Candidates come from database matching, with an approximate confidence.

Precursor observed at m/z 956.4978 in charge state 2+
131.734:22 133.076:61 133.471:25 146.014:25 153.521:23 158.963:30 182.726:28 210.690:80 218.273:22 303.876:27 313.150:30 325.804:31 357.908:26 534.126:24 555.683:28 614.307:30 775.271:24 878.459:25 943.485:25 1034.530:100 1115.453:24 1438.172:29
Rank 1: C(cam)FKPSTLTVPAGSTVTFV 60%
Peaks accounted for:
m/z 1034.530: b9
m/z 878.459: y9

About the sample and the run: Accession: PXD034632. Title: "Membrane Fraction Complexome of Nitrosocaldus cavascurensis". Organism: Candidatus Nitrosocaldus cavascurensis. The sample: material: cell membrane fraction; medium: freshwater medium with 1 mM ammonium chloride and 1 mM pyruvate; setting: bioreactor batch culture at 68 °C, pH 7.0; extract: n-dodecyl-beta-D-maltoside solubilized membrane proteins, blue-native PAGE gel bands. Digestion was done with trypsin. Note that the instrument was Q Exactive HF. Charge deconvolution was applied to those fragments whose charge was readable.